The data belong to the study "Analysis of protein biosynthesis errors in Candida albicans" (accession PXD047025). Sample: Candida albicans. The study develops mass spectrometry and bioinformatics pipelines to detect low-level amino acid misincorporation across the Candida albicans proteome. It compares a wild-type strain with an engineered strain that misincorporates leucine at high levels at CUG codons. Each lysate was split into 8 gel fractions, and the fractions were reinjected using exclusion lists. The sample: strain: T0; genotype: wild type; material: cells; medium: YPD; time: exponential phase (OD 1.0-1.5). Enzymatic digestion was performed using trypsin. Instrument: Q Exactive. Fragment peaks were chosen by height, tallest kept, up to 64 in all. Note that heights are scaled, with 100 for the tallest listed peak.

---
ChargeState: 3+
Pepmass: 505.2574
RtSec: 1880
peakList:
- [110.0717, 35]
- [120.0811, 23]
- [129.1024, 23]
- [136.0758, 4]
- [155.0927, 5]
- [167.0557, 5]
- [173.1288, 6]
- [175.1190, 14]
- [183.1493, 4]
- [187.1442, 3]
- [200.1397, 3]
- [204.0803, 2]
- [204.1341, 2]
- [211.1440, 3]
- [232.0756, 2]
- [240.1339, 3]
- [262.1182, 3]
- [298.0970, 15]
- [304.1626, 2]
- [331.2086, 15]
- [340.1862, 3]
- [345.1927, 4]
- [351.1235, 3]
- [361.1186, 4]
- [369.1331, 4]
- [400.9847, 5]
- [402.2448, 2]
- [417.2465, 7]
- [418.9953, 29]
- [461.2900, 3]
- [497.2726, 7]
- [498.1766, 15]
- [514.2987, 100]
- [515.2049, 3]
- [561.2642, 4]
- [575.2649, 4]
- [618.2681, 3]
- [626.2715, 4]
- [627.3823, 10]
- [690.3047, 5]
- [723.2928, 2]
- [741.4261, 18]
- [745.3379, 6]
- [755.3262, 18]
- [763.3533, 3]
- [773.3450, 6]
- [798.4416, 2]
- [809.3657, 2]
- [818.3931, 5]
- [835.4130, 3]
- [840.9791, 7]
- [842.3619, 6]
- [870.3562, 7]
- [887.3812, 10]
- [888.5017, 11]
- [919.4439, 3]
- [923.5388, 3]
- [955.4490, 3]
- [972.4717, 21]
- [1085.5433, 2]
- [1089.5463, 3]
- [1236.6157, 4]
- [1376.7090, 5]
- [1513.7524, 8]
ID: HC[Carbamidomethyl]AEKFNIPLER
How sure: high
Modifications: carbamidomethylation on C2 | Chemical formula: C66H104N20O19S | Calculated mass: 1512.7507 Da | Share of listed intensity explained: 63% | Backbone bonds with an ion: 11 of 11 | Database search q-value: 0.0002 | Stretches of unproven order: none
Peaks accounted for: 175.1190 y1 +R | 304.1626 y2 +E | 417.2465 y3 +L | 514.2987 y4 +P | 627.3823 y5 +I | 741.4261 y6 +N | 888.5017 y7 +F | 1376.7090 y11 | 298.0970 b2 +HC[Carbamidomethyl] | 369.1331 b3 +A | 498.1766 b4 +E | 626.2715 b5 +K | 773.3450 b6 +F | 887.3812 b7 +N | 497.2726 y4-NH3 | 351.1235 b3-H2O | 755.3262 b6-H2O | 870.3562 b7-NH3 | 1513.7524 parent | 183.1493 internal IP-CO | 204.0803 internal C[Carbamidomethyl]A-CO | 211.1440 internal IP | 232.0756 internal C[Carbamidomethyl]A | 262.1182 internal FN | 340.1862 internal PLE | 361.1186 internal C[Carbamidomethyl]AE | 110.0717 imm. H | 120.0811 imm. F